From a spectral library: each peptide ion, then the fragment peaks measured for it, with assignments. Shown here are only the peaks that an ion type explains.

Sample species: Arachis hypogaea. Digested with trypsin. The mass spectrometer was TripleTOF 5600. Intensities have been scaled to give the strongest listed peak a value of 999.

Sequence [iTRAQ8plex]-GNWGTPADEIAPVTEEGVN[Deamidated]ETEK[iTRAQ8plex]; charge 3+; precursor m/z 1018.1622
305.211 348 cleaved tag
360.143 243 internal TEE
362.233 255 b1
451.315 631 y1
476.275 453 b2
556.259 250 internal PVTEE
681.405 602 y3
712.338 253 y10-NH3(2+)
719.383 468 b4
792.442 391 y4-H2O
810.455 255 y4
820.434 999 b5
925.479 805 y5
1081.582 305 y7
1103.549 321 b8
1232.602 682 b9
1345.663 336 b10
1416.711 536 b11
1440.681 335 y10
1636.844 295 y12
Assignment confidence: near certain

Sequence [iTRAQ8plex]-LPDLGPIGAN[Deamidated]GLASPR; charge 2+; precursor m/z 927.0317
175.121 45 y1
359.206 51 y3
390.298 114 a1
418.296 999 b1
600.354 439 y6
715.371 118 y7
1053.573 92 y11
1110.597 79 y12
1223.672 221 y13
1338.705 61 y14
1417.723 90 y15-H2O
1435.757 333 y15
Assignment confidence: near certain

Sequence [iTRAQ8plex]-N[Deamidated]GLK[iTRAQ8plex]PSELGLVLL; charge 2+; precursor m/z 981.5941
420.232 709 b1
590.347 107 b3
724.931 193 b8(2+)
809.969 812 b10(2+)
859.505 999 b11(2+)
916.060 277 b12(2+)
940.569 78 y9
1335.748 279 b7
1505.867 377 b9
Assignment confidence: near certain

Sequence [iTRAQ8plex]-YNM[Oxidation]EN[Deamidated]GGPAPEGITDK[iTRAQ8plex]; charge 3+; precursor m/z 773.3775
397.211 149 internal PEGI
440.282 202 a1
451.314 999 y1
468.282 220 b1
566.344 238 y2
582.318 511 b2
667.388 607 y3
729.347 267 b3
780.483 177 y4
795.411 163 y13(2+)
837.507 220 y5
858.408 163 b4
966.454 177 b6-CH4SO
973.430 222 b5
1030.442 157 b6
1063.596 317 y7
1069.439 182 b7-H2O
1087.459 381 b7
1191.556 300 b9-CH4SO
1255.560 222 b9
Assignment confidence: near certain